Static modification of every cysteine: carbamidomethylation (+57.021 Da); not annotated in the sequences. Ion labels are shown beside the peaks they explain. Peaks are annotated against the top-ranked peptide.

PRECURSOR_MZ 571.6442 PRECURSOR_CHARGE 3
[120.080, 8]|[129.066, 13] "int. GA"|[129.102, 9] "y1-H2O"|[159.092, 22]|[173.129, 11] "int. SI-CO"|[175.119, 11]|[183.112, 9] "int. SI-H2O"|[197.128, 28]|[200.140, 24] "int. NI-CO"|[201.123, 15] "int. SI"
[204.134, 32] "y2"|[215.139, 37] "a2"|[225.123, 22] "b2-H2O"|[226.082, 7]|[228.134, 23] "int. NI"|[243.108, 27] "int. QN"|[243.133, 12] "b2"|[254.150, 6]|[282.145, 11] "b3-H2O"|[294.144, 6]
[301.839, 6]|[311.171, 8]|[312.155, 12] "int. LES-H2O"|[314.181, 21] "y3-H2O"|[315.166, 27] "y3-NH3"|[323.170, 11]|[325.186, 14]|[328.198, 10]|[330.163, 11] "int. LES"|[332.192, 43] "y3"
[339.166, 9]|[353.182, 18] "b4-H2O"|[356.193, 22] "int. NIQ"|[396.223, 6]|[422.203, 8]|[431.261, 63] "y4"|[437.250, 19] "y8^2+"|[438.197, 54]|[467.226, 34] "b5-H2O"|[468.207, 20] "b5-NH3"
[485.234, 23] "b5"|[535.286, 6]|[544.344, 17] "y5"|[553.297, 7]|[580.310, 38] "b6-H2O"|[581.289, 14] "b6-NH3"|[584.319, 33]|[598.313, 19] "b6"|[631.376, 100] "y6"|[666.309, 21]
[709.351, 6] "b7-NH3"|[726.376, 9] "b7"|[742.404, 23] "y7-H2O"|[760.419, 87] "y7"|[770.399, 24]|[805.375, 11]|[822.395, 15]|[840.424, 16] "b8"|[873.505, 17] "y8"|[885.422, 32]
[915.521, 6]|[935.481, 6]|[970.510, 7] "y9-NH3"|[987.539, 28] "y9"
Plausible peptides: {"ELGANIQNLESIVQGK": "99%"}
Modifications: none
Molecular formula: C73H125N21O26
Monoisotopic mass: 1711.9105 Da
Mass error: +0.2 ppm
Matched intensity: 71%
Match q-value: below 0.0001
Source protein: Prefoldin subunit 5 (SMACR_00487, A0A8S9A386)
Residues: 113-128
Observed mass: 1711.911 Da

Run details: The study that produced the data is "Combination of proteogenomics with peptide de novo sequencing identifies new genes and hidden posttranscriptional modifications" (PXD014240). The sample originates from Sordaria macrospora. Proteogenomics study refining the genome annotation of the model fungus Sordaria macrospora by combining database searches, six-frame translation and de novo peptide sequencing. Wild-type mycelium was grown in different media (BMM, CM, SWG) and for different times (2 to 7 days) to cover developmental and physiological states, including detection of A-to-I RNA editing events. Recorded for this sample: strain: R19027 (wild type); genotype: wild type; genome: PRJNA391581; material: mycelium; time: 7 days; medium: BMM liquid medium; method: trypsin digestion, pH 8. Protease: trypsin.